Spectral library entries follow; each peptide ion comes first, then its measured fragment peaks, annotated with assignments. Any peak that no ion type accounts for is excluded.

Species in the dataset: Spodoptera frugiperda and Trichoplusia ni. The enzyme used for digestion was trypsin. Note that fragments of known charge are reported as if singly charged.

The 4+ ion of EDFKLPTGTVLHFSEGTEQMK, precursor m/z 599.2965
120.081	323	Imm-F
129.102	418	y1-H2O
130.087	25	y1-NH3
147.113	110	y1
207.112	36	int FS-CO
217.081	30	a2
227.067	64	b2-H2O
235.108	24	int FS
240.134	55	int GTV-H2O
245.076	30	b2
251.151	72	int LH
258.145	25	int GTV
276.170	161	int FK
278.154	106	y2
350.220	27	int VLH
388.201	70	y3-H2O
389.190	36	y3-NH3
389.255	60	int FKL
406.213	109	y3
502.230	171	b4-H2O
517.246	34	y4-H2O
535.259	85	y4
587.958	29	y16³⁺
597.278	310	y10²⁺
615.315	999	b5-H2O
633.326	38	b5
636.300	91	y5
693.324	293	y6
703.348	80	y12²⁺
712.364	66	b6-H2O
744.865	27	y13-H2O²⁺
804.363	29	y7-H2O
822.364	153	y7
823.912	37	y15-H2O²⁺
824.387	84	y15-NH3²⁺
871.438	26	b16-NH3²⁺
881.425	215	y16²⁺
909.397	592	y8
929.461	23	y17-NH3²⁺
971.487	28	b9-H2O
1038.454	32	y9-H2O
1056.469	760	y9
1193.536	192	y10
1306.614	337	y11
1545.742	190	y14-H2O
1563.750	726	y14
1664.793	260	y15
1743.832	261	y16-H2O
Confidence: almost certain, 99%